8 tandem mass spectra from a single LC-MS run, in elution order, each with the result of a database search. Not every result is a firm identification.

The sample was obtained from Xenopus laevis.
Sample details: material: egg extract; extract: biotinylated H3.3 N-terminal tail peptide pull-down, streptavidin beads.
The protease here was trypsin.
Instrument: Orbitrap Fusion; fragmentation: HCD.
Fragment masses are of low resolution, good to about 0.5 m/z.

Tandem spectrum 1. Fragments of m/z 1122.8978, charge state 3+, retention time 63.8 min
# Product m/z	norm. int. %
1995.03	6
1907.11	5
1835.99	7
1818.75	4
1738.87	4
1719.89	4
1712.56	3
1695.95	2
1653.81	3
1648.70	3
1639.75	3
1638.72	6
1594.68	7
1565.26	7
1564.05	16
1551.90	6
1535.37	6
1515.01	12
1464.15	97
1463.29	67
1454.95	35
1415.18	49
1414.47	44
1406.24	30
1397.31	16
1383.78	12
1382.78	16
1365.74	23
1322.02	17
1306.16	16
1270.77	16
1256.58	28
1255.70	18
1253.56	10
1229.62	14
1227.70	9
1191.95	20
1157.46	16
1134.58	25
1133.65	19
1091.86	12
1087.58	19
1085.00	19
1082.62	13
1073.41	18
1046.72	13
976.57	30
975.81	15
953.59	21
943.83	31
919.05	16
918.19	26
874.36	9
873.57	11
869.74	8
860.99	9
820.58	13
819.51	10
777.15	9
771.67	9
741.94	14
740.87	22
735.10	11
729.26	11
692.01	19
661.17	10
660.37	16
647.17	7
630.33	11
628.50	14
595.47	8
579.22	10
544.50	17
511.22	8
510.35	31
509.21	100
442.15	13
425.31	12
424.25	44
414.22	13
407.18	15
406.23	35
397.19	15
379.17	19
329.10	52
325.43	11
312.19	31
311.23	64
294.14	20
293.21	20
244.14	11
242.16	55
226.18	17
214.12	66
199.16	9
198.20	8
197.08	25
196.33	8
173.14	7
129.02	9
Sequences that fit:
#1 QISIPTSTSADSSVSAPVSAPQPAPVKSS[Phospho]PPAPK | 75%
#2 QISIPTSTSADSSVSAPVSAPQPAPVKS[Phospho]SPPAPK | 20%
Matched peaks (best match): 244.14 -> y2, 509.21 -> y5, 1087.58 -> y10, 544.50 -> y10++, 1255.70 -> y12, 628.50 -> y12++, 740.87 -> y14++, 1551.90 -> y15, 1638.72 -> y16, 869.74 -> y17++, 918.19 -> y18++, 953.59 -> y19++, 1046.72 -> y21++, 1133.65 -> y23++, 1415.18 -> y29++, 1463.29 -> y30++, 975.81 -> y30+++, 242.16 -> b2, 329.10 -> b3, 442.15 -> b4, 129.02 -> y1-H2O, 226.18 -> y2-H2O, 397.19 -> y8-H3PO4++, 1382.78 -> y14-H3PO4, 1719.89 -> y17-H2O, 820.58 -> y17-H3PO4++, 311.23 -> b3-H2O, 424.25 -> b4-H2O, 1229.62 -> b26-H2O++, 214.12 -> a2, 414.22 -> a4, 1073.41 -> a11, 943.83 -> b20++ or y29+++, 1365.74 -> y29-H3PO4++ or y13-H2O, 425.31 -> b4-H2O isotope, 510.35 -> y5 isotope

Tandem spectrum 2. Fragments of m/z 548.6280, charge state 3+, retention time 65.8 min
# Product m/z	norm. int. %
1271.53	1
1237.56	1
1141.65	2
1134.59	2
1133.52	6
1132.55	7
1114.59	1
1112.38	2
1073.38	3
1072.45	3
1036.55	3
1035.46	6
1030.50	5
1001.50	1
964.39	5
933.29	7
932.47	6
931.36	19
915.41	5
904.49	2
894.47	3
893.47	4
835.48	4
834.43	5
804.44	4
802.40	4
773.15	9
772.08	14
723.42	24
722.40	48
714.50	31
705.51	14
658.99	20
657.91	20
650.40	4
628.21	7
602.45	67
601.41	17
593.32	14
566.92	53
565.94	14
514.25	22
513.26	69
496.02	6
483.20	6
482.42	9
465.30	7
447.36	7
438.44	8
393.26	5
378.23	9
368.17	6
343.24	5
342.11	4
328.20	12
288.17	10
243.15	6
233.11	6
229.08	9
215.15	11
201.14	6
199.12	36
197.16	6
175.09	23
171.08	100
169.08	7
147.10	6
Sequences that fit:
#1 VVEIAPAAQLDPQLR + an aluminium ion in place of three protons (+23.958 Da) (site open) | 90%
Matched peaks: 175.09 -> y1, 288.17 -> y2, 513.26 -> y4, 893.47 -> y7, 447.36 -> y7++, 964.39 -> y8, 1035.46 -> y9, 1132.55 -> y10, 566.92 -> y10++, 602.45 -> y11++, 658.99 -> y12++, 199.12 -> b2, 328.20 -> b3, 438.44 -> y7-H2O++, 593.32 -> y11-H2O++, 714.50 -> y13-H2O++, 171.08 -> a2, 514.25 -> y4 isotope, 894.47 -> y7 isotope, 1036.55 -> y9 isotope, 1133.52 -> y10 isotope

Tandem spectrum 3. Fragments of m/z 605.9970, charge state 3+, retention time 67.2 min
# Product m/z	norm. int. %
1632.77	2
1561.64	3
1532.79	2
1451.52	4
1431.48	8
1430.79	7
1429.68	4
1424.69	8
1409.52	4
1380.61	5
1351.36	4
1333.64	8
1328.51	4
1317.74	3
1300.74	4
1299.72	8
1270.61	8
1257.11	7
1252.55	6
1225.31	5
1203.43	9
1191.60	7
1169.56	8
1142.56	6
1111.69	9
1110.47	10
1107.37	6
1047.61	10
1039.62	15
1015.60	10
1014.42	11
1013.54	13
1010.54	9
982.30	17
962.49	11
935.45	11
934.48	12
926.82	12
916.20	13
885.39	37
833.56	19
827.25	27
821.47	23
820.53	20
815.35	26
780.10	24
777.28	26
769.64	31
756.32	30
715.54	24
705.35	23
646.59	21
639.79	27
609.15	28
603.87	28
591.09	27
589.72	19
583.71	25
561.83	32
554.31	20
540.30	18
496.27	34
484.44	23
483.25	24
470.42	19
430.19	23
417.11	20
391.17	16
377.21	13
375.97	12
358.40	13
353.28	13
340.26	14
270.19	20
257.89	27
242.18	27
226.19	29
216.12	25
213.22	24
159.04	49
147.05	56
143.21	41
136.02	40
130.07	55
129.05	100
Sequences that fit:
#1 WAKPKELEELEAMIK isolated at M+1 | 99%
Matched peaks: 147.05 -> y1, 391.17 -> y3, 591.09 -> y5, 417.11 -> y7++, 962.49 -> y8, 1429.68 -> y12, 715.54 -> y12++, 257.89 -> b2, 483.25 -> b4, 982.30 -> b8, 1424.69 -> b12, 129.05 -> y1-H2O, 603.87 -> b10-H2O++, 242.18 -> b4++ or y2-H2O, 769.64 -> b13-H2O++ or b13-NH3++, 815.35 -> y14++ or y7-H2O, 159.04 -> imm W

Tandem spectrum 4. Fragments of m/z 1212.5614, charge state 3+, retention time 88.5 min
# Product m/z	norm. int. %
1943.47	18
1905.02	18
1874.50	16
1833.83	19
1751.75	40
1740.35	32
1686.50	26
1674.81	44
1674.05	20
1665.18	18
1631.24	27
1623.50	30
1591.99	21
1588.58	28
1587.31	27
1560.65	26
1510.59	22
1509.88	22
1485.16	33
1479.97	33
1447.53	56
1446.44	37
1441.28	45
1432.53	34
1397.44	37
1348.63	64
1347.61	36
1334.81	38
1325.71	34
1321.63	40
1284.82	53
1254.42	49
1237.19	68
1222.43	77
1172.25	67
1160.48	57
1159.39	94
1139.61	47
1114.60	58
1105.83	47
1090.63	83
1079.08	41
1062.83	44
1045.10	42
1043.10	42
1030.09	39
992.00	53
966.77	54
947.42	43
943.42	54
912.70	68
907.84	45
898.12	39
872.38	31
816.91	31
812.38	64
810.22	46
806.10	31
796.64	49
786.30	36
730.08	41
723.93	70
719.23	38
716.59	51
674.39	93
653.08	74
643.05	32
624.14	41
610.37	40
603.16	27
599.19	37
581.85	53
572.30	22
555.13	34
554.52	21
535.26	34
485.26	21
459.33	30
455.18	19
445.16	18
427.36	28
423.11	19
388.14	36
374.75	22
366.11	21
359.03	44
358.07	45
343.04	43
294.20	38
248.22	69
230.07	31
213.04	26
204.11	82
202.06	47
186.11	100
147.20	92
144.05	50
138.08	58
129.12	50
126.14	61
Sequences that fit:
#1 VGGN[Deamidated]RQSAGDFEEVLNSAANASATEPLTENDLETQ | 60%
#2 VGGNRQ[Deamidated]SAGDFEEVLNSAANASATEPLTENDLETQ | 15%
Matched peaks (best match): 147.20 -> y1, 248.22 -> y2, 719.23 -> y6, 1159.39 -> y10, 1740.35 -> y33++, 485.26 -> b5, 943.42 -> b10, 1090.63 -> b11, 610.37 -> b12++, 1348.63 -> b13, 1447.53 -> b14, 1560.65 -> b15, 1674.81 -> b16, 1045.10 -> b21++, 186.11 -> a3, 129.12 -> a2 or y1-H2O, 1160.48 -> y10 isotope

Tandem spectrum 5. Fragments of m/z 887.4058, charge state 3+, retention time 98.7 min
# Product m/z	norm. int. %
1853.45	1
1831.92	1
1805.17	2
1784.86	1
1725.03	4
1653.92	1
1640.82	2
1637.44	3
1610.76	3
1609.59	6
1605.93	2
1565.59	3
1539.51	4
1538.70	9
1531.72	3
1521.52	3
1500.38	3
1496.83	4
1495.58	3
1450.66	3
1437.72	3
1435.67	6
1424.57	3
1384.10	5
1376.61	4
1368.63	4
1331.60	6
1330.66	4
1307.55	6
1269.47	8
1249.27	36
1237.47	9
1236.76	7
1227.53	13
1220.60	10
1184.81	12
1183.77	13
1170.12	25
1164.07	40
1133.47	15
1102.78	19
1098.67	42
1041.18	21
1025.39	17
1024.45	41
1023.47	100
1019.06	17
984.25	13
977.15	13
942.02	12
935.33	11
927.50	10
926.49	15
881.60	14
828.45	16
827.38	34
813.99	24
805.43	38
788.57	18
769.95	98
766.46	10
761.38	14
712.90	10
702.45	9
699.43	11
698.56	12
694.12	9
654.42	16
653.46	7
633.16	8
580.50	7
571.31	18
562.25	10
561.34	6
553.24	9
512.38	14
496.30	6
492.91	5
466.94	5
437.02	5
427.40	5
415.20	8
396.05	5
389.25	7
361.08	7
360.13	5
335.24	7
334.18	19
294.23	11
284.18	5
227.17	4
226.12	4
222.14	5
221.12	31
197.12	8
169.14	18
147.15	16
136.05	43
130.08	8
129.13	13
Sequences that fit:
#1 YGLMDNYLDTTVNVPVGAQGGYFK + a calcium ion in place of two protons (+37.947 Da) (site open) | 90%
Matched peaks: 147.15 -> y1, 294.23 -> y2, 571.31 -> y5, 827.38 -> y8, 926.49 -> y9, 1023.47 -> y10, 512.38 -> y10++, 1236.76 -> y12, 984.25 -> y18++, 1041.18 -> y19++, 1098.67 -> y20++, 1164.07 -> y21++, 1220.60 -> y22++, 1249.27 -> y23++, 221.12 -> b2, 334.18 -> b3, 1424.57 -> b12, 712.90 -> b12++, 1538.70 -> b13, 1102.78 -> b21++, 129.13 -> y1-H2O, 496.30 -> y4-H2O, 553.24 -> y5-H2O, 1307.55 -> b11-H2O, 562.25 -> b5-H2O or b9++, 881.60 -> prec-H2O+++, 136.05 -> imm Y, 828.45 -> y8 isotope, 927.50 -> y9 isotope, 1024.45 -> y10 isotope, 1539.51 -> b13 isotope

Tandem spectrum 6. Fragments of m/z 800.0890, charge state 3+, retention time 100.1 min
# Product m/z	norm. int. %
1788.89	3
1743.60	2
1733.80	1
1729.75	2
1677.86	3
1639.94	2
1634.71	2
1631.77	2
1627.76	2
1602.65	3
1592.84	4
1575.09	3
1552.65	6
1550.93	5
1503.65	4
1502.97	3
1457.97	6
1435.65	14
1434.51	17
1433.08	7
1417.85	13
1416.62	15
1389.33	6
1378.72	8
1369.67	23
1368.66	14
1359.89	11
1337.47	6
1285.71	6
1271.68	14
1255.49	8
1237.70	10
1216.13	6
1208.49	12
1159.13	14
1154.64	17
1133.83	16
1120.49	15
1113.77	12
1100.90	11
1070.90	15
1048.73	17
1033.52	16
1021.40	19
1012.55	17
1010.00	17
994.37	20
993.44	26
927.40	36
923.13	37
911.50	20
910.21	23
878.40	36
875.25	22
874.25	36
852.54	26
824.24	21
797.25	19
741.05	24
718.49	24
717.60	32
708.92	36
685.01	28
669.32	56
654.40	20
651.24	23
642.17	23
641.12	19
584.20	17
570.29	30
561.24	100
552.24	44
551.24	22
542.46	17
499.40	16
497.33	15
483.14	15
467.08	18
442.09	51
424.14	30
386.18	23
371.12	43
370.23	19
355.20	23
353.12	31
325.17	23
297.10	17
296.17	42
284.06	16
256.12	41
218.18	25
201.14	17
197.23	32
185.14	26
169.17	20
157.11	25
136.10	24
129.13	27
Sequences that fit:
#1 AIAVSAGVPVVPGTDAPISC[Dioxidation]LTEAK | 85%
Matched peaks: 218.18 -> y2, 561.24 -> y5, 993.44 -> y9, 497.33 -> y9++, 641.12 -> y12++, 1337.47 -> y13, 1434.51 -> y14, 717.60 -> y14++, 1729.75 -> y17, 185.14 -> b2, 256.12 -> b3, 355.20 -> b4, 442.09 -> b5, 570.29 -> b7, 1502.97 -> b17, 201.14 -> y2-NH3, 878.40 -> y8-H2O, 1416.62 -> y14-H2O, 708.92 -> y14-H2O++, 552.24 -> b7-H2O, 651.24 -> b8-H2O, 157.11 -> a2, 669.32 -> b8 or y13++, 994.37 -> y9 isotope, 1435.65 -> y14 isotope

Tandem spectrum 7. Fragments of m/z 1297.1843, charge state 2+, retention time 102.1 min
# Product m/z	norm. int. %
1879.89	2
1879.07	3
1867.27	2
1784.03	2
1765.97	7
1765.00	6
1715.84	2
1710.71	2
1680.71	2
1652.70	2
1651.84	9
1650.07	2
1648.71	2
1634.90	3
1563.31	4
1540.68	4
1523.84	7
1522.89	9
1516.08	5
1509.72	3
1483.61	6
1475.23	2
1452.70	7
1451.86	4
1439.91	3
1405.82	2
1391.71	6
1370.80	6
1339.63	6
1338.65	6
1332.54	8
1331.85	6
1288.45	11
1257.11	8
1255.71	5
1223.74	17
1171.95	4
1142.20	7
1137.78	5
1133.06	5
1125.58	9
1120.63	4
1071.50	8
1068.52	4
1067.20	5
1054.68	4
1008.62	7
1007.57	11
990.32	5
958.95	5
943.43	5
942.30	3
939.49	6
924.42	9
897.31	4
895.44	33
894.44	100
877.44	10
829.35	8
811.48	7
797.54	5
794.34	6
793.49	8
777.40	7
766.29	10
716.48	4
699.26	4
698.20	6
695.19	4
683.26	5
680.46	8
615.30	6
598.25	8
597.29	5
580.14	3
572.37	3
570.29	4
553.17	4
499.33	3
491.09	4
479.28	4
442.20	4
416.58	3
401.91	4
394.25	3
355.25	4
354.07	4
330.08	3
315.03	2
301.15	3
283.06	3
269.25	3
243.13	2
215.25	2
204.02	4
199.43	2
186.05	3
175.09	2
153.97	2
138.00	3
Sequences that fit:
#1 EGNASGVTLLEALDCIIPPQRPTAK | 99%
Matched peaks: 572.37 -> y5, 797.54 -> y7, 894.44 -> y8, 1007.57 -> y9, 1120.63 -> y10, 1223.74 -> y11, 1338.65 -> y12, 1451.86 -> y13, 1522.89 -> y14, 1651.84 -> y15, 1765.00 -> y16, 939.49 -> y17++, 615.30 -> b7, 829.35 -> b9, 1071.50 -> b11, 1255.71 -> b13, 683.26 -> y6-NH3, 877.44 -> y8-NH3, 1634.90 -> y15-NH3, 283.06 -> b3-H2O, 354.07 -> b4-H2O, 442.20 -> b5-NH3, 597.29 -> b7-H2O, 598.25 -> b7-NH3, 698.20 -> b8-H2O, 811.48 -> b9-H2O, 924.42 -> b10-H2O, 1125.58 -> b12-NH3, 1288.45 -> prec-H2O++, 895.44 -> y8 isotope, 1008.62 -> y9 isotope, 1339.63 -> y12 isotope, 1523.84 -> y14 isotope, 1652.70 -> y15 isotope, 1765.97 -> y16 isotope

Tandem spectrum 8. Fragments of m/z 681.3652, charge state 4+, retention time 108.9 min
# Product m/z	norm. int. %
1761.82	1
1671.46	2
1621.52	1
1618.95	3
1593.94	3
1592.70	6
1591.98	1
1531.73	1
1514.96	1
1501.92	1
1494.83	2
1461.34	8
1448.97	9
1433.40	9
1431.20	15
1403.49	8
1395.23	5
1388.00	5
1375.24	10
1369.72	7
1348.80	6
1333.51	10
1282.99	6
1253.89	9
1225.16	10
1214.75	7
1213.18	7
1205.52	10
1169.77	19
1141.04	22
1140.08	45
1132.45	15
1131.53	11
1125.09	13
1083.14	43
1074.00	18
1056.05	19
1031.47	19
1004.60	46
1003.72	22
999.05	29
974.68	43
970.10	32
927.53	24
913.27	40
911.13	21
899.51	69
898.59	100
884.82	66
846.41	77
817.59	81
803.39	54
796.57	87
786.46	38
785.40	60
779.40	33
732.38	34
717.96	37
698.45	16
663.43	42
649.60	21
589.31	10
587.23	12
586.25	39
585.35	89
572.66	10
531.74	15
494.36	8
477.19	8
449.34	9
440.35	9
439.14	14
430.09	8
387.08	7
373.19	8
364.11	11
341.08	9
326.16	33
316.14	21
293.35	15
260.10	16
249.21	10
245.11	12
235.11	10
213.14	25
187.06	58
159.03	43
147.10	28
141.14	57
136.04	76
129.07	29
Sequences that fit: unknown